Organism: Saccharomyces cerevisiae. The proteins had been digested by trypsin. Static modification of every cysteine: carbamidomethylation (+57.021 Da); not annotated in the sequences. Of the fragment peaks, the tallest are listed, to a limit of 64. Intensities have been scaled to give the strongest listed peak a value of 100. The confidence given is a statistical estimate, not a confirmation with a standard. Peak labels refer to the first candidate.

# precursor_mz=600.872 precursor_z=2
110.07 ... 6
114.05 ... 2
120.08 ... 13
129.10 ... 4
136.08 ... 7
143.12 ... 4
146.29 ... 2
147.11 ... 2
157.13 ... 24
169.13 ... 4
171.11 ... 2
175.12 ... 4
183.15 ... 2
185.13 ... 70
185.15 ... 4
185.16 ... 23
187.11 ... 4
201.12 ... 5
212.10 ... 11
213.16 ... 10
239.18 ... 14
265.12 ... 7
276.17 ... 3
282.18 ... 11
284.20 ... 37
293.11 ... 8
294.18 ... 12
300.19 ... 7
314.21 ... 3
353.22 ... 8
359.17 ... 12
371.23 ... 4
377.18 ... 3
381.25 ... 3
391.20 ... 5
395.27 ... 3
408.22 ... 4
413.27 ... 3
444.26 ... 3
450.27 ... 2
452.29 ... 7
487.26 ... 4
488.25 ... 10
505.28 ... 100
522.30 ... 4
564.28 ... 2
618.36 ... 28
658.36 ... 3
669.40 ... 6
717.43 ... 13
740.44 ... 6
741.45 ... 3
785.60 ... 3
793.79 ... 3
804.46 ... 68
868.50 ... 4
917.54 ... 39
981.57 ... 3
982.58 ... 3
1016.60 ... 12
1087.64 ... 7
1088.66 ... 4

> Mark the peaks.
F immonium = 120.08 | y1-H2O = 129.10 | internal-AV-CO = 143.12 | y1 = 147.11 | a2 = 157.13 | internal-AV = 171.11 | b2 = 185.13 | internal-VI-CO = 185.16 | internal-SV = 187.11 | internal-IS = 201.12 | internal-PN = 212.10 | internal-VI = 213.16 | y2-H2O = 276.17 | internal-VIS-H2O = 282.18 | b3 = 284.20 | y2 = 294.18 | internal-VIS = 300.19 | internal-PNF = 359.17 | internal-AVIS = 371.23 | y3-NH3 = 391.20 | y3 = 408.22 | internal-ISVL = 413.27 | y8-H2O++ = 450.27 | y4-H2O = 487.26 | y4-NH3 = 488.25 | y4 = 505.28 | y5 = 618.36 | y6 = 717.43 | y7 = 804.46 | y8 = 917.54 | y9 = 1016.60 | y10 = 1087.64

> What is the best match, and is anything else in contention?
#1 IAVISVLPNFK | 99%

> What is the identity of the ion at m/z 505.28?
mz=505.28; ion=y4; description=the last 4 residues (PNFK), charge 1+